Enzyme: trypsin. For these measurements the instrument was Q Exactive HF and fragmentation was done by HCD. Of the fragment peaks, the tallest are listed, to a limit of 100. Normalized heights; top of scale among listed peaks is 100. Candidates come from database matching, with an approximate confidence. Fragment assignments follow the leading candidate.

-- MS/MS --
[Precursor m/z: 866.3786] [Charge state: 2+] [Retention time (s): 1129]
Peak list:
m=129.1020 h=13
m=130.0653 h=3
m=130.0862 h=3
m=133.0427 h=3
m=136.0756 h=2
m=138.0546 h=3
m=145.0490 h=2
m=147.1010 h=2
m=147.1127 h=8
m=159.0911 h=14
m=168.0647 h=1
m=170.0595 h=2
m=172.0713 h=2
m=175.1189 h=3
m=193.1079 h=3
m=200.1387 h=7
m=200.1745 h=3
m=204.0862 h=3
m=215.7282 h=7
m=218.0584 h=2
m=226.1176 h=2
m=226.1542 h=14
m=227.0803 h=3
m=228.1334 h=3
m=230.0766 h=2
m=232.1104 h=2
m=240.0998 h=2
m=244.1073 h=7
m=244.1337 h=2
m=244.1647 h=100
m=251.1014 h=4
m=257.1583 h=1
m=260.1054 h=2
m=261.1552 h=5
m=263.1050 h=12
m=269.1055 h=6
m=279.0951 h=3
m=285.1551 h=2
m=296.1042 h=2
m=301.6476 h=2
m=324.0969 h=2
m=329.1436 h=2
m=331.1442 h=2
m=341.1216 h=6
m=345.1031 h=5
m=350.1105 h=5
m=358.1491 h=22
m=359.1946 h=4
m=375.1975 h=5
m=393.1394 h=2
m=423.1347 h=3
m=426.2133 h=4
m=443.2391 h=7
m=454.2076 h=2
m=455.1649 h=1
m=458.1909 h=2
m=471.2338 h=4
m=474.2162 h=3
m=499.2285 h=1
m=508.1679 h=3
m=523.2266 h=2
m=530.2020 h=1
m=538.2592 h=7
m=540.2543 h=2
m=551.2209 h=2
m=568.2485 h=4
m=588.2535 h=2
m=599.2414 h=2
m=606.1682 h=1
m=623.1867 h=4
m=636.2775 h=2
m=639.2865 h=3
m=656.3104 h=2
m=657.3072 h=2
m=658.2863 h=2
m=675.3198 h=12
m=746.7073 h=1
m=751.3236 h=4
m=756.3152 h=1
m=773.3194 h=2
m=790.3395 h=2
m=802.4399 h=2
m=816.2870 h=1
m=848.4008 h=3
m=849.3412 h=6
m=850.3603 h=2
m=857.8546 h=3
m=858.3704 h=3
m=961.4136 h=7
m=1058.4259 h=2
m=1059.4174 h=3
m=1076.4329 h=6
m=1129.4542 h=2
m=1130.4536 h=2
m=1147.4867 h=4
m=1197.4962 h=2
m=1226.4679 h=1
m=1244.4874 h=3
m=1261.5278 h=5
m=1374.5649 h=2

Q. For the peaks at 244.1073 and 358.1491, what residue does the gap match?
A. Here the gap is 114.0418, a match for asparagine (N) with its residue mass of 114.0429.

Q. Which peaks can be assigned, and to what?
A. 129.1020 is y1-H2O+; 130.0862 is y1-NH3+; 136.0756 is imm Y; 147.1127 is y1+; 159.0911 is imm W; 244.1073 is b2+; 261.1552 is y2+; 285.1551 is int GNI; 341.1216 is b3-NH3+; 358.1491 is b3+; 375.1975 is y3+; 443.2391 is a4+; 454.2076 is b4-NH3+; 471.2338 is b4+; 530.2020 is y9-NH3++; 538.2592 is y4+; 568.2485 is b5-NH3+; 639.2865 is b6-NH3+; 656.3104 is b6+; 658.2863 is y5-NH3+; 675.3198 is y5+; 773.3194 is y6-NH3+; 790.3395 is y6+; 857.8546 is precursor-NH3++; 961.4136 is y8+; 1058.4259 is y9-H2O+; 1059.4174 is y9-NH3+; 1076.4329 is y9+; 1129.4542 is y10-H2O+; 1130.4536 is y10-NH3+; 1147.4867 is y10+; 1244.4874 is y11-NH3+; 1261.5278 is y11+

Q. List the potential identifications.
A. WGNINAN[Deamidated]GNDHYNNK 0.95

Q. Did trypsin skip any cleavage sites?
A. None present.

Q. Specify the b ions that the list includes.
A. b2, b3, b4 and b6.

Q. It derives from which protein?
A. Prostatic spermine-binding protein (Sbp, P15501), residues 149 to 163.